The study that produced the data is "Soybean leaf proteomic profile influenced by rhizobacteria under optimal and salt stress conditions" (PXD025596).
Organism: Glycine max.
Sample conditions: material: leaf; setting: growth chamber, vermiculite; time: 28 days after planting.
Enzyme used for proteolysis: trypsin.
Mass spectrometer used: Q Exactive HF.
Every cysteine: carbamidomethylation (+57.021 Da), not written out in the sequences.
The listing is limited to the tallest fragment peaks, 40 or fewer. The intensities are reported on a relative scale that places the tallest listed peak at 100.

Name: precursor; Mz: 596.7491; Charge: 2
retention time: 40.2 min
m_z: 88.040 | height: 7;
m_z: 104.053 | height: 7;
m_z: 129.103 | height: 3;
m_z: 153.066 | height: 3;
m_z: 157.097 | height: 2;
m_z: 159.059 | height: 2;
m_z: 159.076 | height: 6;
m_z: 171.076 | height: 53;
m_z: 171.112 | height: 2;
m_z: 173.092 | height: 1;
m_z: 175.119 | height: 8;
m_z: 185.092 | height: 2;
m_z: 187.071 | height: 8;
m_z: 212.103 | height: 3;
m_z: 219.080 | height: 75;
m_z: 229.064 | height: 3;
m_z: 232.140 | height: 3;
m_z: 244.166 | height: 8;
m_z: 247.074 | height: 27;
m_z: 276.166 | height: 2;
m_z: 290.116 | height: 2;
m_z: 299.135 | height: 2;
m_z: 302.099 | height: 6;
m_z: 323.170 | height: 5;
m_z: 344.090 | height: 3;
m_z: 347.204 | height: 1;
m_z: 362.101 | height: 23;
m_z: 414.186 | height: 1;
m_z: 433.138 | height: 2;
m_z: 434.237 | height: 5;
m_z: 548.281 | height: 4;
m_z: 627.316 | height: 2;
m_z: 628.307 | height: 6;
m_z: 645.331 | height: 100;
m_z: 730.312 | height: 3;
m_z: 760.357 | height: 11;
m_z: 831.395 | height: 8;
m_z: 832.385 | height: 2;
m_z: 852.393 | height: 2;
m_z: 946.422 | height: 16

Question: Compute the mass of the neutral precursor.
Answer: (m/z − 1.00728) × 2 = 1191.484 Da.

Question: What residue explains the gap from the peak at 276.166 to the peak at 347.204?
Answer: The gap comes to 71.038. The residue that fits is alanine (A), residue mass 71.037.

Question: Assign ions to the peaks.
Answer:
175.12: y1
276.17: y2
347.20: y3
434.24: y4
548.28: y5
645.33: y6
323.17: y6(2+)
760.36: y7
831.40: y8
946.42: y9
247.07: b2
362.10: b3
433.14: b4
627.32: y6-H2O
628.31: y6-NH3
229.06: b2-H2O
344.09: b3-H2O
88.04: a1
219.08: a2
159.08: internal SA
173.09: internal AT
187.07: internal DA
212.10: internal PN
299.14: internal PNS
302.10: internal DAD
104.05: imm(M)

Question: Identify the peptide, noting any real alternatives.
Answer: DMDADPNSATR, probability 0.99